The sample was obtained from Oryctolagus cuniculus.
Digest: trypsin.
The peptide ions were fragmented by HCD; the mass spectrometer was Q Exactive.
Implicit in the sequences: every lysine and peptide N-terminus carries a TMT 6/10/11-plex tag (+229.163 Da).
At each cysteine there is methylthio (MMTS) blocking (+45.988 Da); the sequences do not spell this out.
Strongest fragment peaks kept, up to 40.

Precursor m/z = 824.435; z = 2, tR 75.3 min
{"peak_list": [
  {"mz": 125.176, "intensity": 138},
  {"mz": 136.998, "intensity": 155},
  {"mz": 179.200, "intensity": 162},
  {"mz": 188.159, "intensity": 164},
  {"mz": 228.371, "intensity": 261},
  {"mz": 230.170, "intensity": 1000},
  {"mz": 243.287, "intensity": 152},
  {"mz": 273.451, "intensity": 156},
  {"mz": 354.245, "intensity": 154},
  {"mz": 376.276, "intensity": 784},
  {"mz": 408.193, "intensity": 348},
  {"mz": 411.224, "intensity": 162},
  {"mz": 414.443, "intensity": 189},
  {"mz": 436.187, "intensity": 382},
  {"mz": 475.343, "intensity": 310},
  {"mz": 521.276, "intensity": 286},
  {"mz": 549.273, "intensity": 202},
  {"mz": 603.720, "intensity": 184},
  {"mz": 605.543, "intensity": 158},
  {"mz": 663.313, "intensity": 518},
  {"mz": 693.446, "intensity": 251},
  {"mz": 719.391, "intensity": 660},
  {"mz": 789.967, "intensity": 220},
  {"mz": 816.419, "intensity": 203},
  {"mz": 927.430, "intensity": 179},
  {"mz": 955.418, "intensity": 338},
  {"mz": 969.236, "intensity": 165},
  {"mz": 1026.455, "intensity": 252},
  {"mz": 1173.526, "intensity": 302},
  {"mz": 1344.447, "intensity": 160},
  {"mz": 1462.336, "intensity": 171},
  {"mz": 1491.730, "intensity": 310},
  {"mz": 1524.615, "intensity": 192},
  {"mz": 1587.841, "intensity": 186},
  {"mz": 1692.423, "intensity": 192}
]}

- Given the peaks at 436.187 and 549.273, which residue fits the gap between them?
  gap=113.086; residue=leucine or isoleucine (L/I); residue mass=113.084

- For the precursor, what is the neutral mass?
  A neutral mass of 1646.855 Da follows from (m/z − 1.00728) × 2.

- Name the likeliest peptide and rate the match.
  GCINYEAFVK 0.99

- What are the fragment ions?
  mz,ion
230.170,intact tag
376.276,y1
408.193,a2
436.187,b2
475.343,y2
521.276,a3
549.273,b3
663.313,b4
693.446,y4
927.430,a6
955.418,b6
1026.455,b7
1173.526,b8

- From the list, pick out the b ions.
  b2, b3, b4, b6, b7 and b8.

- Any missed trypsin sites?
  The peptide contains none.

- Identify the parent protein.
  Myosin light chain 1/3, skeletal muscle isoform (MYL1, P02602), residues 178 to 187; it is shared, with other genes numbering 2.

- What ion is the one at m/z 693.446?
  Ion y4 is the peak at m/z 693.446: the last 4 residues (AFVK), charge 1+.